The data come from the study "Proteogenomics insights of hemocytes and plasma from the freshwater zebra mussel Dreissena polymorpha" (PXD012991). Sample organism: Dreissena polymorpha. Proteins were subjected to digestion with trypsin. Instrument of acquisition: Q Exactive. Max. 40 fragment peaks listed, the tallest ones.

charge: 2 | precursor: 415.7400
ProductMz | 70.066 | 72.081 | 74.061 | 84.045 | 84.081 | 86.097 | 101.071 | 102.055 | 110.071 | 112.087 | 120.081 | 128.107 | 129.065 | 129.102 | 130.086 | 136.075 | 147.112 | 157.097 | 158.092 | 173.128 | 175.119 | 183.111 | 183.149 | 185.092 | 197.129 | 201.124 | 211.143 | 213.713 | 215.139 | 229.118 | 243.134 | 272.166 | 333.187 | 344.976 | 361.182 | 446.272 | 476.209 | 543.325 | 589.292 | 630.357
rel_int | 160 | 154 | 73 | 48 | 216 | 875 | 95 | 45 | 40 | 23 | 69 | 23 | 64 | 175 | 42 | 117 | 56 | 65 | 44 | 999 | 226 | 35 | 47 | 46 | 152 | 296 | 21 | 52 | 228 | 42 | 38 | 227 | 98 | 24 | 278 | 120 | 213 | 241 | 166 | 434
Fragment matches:
175.119 → y1
333.187 → y3
446.272 → y4
543.325 → y5
272.166 → y5++
630.357 → y6
201.124 → b2
158.092 → y1-NH3
183.111 → b2-H2O
74.061 → a1
173.128 → a2
157.097 → int SP-CO
183.149 → int PL-CO
185.092 → int SP
211.143 → int PL
70.066 → Imm-P
72.081 → Imm-V
86.097 → Imm-L/I
112.087 → Imm-R-NH3
Proposed sequence: TVSPLSAR (prob. 99%)
Mods: none; Precursor mass error: -0.4 ppm; Cleavages seen: 5 of 7; Protein match: FHA domain-containing protein (DPMN_065973, A0A9D3YWY0); Species: Dreissena polymorpha; Precursor neutral mass: 829.465 Da; Order taken from the database: T1-V2, S6-A7